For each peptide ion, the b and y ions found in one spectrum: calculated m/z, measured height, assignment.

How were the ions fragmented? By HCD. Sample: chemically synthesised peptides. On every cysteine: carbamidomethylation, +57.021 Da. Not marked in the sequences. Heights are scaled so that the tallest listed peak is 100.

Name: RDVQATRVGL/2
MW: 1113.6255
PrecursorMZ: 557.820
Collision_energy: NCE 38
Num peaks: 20
132.102 25 y1+
189.123 54 y2+
272.135 59 b2+
285.653 6 b5++
288.192 13 y3+
336.177 9 b6++
371.204 19 b3+
414.228 81 b7++
444.293 10 y4+
463.762 8 b8++
479.769 6 y9++
492.273 16 b9++
499.262 54 b4+
545.341 16 y5+
570.299 66 b5+
616.378 46 y6+
671.347 36 b6+
744.436 54 y7+
843.505 100 y8+
958.532 73 y9+

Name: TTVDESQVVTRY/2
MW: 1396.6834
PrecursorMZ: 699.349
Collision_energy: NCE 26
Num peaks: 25
182.081 2 y1+
203.103 47 b2+
302.171 3 b3+
338.182 18 y2+
417.198 14 b4+
439.230 39 y3+
491.254 1 y8++
538.298 53 y4+
546.241 7 b5+
598.301 8 y10++
608.812 7 b11++
633.273 3 b6+
637.367 36 y5+
648.825 2 y11++
761.331 5 b7+
765.425 27 y6+
852.457 61 y7+
860.400 7 b8+
959.468 3 b9+
981.500 36 y8+
1060.516 1 b10+
1096.527 100 y9+
1195.595 58 y10+
1216.617 1 b11+
1296.643 2 y11+

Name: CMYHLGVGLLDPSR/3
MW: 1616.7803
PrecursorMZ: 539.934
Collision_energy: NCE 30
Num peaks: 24
175.119 10 y1+
180.106 7 y3++
262.151 2 y2+
292.078 2 b2+
353.146 1 b5++
359.204 100 y3+
381.657 8 b6++
459.702 9 b8++
474.231 29 y4+
582.330 2 y11++
587.315 35 y5+
592.201 10 b4+
663.862 3 y12++
700.399 6 y6+
705.285 6 b5+
729.382 1 y13++
757.420 23 y7+
762.306 15 b6+
856.489 2 y8+
861.375 10 b7+
913.510 7 y9+
918.396 30 b8+
1026.594 4 y10+
1031.480 14 b9+

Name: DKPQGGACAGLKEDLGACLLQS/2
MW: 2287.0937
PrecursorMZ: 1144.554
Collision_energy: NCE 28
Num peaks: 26
234.108 15 y2+
244.129 6 b2+
347.193 9 y3+
460.277 4 y4+
469.241 10 b4+
526.262 7 b5+
620.307 11 y5+
654.321 16 b7+
748.366 4 y7+
814.351 10 b8+
834.904 10 b17++
861.450 12 y8+
885.388 20 b9+
914.919 37 b18++
942.410 9 b10+
971.461 66 b19++
1022.993 90 y20++
1028.004 84 b20++
1055.494 24 b11+
1087.041 30 y21++
1092.033 100 b21++
1105.519 5 y10+
1183.589 12 b12+
1233.614 10 y11+
1312.631 7 b13+
1427.658 11 b14+

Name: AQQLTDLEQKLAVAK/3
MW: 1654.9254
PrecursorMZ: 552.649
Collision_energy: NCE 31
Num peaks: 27
147.113 21 y1+
200.103 98 b2+
218.150 44 y2+
315.221 2 y6++
317.218 16 y3+
328.162 21 b3+
379.250 6 y7++
388.255 16 y4+
443.771 4 y8++
500.314 38 y9++
501.340 18 y5+
542.293 1 b5+
557.827 30 y10++
608.351 94 y11++
629.434 13 y6+
657.320 1 b6+
664.893 94 y12++
670.364 1 b12++
728.922 100 y13++
757.493 21 y7+
770.404 1 b7+
792.951 1 y14++
886.536 24 y8+
999.620 12 y9+
1114.647 16 y10+
1215.694 23 y11+
1328.778 1 y12+

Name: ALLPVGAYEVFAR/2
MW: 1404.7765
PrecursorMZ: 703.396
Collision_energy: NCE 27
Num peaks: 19
175.119 3 y1+
185.128 28 b2+
246.156 1 y2+
298.213 12 b3+
393.224 2 y3+
395.265 2 b4+
492.293 2 y4+
494.334 1 b5+
506.267 1 y9++
551.355 1 b6+
554.793 100 y10++
611.335 26 y11++
621.336 3 y5+
784.399 7 y6+
855.436 5 y7+
912.457 24 y8+
1011.526 6 y9+
1108.579 39 y10+
1221.663 2 y11+